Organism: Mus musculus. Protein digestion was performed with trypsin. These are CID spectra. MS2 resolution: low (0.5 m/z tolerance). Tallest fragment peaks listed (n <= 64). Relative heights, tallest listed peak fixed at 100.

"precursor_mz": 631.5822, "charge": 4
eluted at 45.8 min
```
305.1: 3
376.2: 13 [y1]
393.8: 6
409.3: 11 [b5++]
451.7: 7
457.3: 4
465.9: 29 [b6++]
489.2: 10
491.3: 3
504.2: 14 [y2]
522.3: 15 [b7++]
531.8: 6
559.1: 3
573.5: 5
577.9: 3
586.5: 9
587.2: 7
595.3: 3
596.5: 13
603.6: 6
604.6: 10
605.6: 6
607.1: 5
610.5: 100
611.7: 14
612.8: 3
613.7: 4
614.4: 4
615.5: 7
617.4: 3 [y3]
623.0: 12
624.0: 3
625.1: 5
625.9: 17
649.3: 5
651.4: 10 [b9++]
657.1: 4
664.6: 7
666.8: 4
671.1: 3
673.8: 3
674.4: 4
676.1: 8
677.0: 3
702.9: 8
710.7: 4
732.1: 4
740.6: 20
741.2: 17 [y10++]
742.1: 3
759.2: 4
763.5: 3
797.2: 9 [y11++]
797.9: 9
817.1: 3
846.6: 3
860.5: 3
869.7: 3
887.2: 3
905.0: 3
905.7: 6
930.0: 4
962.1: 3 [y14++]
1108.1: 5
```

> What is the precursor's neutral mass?
From (m/z − 1.00728) × 4 we get 2522.300 Da.

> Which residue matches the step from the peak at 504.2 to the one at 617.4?
The two peaks differ by 113.2; this matches leucine or isoleucine (L/I), residue mass 113.1.

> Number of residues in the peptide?
The peptide has 17 residues.

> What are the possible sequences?
(tmt)-HAYSEILEEPHNC(cam)PLQK(tmt) - 99%

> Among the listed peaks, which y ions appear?
y1, y2, y3, y10, y11 and y14.

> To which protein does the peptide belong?
CST complex subunit CTC1 (Ctc1, Q5SUQ9), residues 521 to 537.